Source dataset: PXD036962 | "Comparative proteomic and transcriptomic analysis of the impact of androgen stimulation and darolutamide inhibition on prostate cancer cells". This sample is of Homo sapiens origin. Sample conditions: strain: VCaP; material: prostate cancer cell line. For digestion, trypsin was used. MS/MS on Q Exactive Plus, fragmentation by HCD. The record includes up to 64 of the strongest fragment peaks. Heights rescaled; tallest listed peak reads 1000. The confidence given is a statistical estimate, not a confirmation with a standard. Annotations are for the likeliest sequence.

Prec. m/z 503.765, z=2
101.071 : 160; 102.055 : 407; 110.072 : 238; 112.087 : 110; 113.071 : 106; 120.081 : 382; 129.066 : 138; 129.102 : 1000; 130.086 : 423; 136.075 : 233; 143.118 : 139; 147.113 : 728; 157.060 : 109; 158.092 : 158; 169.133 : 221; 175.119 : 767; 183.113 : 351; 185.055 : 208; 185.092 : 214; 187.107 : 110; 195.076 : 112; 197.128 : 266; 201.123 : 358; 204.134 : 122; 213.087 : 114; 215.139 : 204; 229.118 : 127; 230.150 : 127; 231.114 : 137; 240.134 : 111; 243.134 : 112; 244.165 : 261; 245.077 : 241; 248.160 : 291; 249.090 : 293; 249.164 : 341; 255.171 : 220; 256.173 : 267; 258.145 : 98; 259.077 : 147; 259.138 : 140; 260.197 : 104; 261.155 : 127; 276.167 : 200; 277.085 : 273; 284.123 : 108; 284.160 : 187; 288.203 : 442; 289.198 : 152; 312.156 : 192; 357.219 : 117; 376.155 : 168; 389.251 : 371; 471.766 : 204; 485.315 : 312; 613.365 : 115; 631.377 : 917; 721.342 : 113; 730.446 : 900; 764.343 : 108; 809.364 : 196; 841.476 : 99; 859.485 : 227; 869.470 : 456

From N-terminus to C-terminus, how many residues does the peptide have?
Its length is 8 residues.

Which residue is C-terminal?
R, arginine.

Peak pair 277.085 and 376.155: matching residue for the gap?
Peak-to-peak difference 99.070; matches valine (V), residue mass 99.068.

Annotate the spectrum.
* 102.055 = E immonium
* 112.087 = R-NH3 immonium
* 158.092 = y1-NH3
* 175.119 = y1
* 213.087 = b2-CH4SO
* 249.090 = a2
* 259.077 = b2-H2O
* 259.138 = y2-NH3
* 276.167 = y2
* 277.085 = b2
* 312.156 = b3-CH4SO
* 376.155 = b3
* 389.251 = y3
* 471.766 = prec-CH4SO²⁺
* 613.365 = y5-H2O
* 631.377 = y5
* 730.446 = y6
* 841.476 = y7-H2O
* 859.485 = y7

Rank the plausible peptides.
M(ox)EVELITR
Probability correct: 99%
Alternatives: none found

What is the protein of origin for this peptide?
Negative elongation factor B (NELFB, Q8WX92), residues 365 to 372.

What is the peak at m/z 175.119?
m/z 175.119 is identified as y1, representing the last residue (R), charge 1+.

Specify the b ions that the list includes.
b2 and b3.